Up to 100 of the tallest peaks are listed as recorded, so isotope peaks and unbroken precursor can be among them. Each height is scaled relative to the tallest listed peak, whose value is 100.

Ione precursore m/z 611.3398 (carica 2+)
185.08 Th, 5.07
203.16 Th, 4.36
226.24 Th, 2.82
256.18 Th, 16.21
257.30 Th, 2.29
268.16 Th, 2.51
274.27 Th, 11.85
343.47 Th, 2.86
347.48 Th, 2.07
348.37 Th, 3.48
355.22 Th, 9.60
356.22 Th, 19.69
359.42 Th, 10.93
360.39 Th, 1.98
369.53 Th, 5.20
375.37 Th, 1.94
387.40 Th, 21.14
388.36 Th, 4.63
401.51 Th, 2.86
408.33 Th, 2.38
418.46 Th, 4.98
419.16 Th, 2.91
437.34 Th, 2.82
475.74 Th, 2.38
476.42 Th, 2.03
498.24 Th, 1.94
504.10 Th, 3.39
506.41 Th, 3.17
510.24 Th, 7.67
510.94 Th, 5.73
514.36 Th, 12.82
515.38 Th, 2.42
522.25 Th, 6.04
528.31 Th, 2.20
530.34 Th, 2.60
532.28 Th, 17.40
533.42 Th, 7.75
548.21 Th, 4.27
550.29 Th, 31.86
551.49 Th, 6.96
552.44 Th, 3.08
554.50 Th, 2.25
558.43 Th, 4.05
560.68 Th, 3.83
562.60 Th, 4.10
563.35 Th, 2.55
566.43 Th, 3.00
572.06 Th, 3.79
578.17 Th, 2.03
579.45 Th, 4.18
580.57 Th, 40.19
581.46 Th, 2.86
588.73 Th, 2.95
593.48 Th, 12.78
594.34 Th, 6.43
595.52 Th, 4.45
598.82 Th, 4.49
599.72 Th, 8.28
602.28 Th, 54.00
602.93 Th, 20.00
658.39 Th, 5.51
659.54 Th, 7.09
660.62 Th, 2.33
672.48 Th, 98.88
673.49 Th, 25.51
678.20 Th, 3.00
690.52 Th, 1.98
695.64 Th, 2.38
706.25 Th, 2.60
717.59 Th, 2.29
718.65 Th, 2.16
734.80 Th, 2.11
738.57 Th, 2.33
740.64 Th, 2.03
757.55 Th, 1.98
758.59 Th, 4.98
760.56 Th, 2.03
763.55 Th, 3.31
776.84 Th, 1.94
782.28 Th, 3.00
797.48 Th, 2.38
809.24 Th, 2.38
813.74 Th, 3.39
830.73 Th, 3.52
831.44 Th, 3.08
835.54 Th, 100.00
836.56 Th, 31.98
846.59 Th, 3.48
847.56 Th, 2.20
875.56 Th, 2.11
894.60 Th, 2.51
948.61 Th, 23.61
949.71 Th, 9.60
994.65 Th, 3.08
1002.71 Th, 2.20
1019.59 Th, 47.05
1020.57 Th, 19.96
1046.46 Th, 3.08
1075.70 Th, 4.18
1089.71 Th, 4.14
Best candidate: TTALYPVESLK
Probability correct: 99%
Mods: none
Molecular formula: C56H92N12O18
Intensity explained: 62%
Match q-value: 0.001
Precursor neutral mass: 1220.665 Da
Order not fixed by the main ion series: P6-V7, S9-L10
Marked peaks:
- 185.08: b2-H2O
- 203.16: b2
- 256.18: b3-H2O
- 274.27: b3
- 359.42: a4
- 387.40: b4
- 388.36: b4 13C
- 476.42: y4
- 532.28: b5-H2O
- 533.42: b5-H2O 13C
- 550.29: b5
- 551.49: b5 13C
- 558.43: y5-NH3
- 602.28: precursor-H2O^2+
- 672.48: y6
- 673.49: y6 13C
- 835.54: y7
- 836.56: y7 13C
- 875.56: b8
- 948.61: y8
- 949.71: y8 13C
- 1019.59: y9
- 1020.57: y9 13C
- 1075.70: b10

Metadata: The study covers Bathymodiolus thermophilus and Bathymodiolus azoricus. Sample conditions: material: gill tissue. Proteolysis was carried out with trypsin. Fragments were measured at unit resolution, so match them within 0.5 m/z.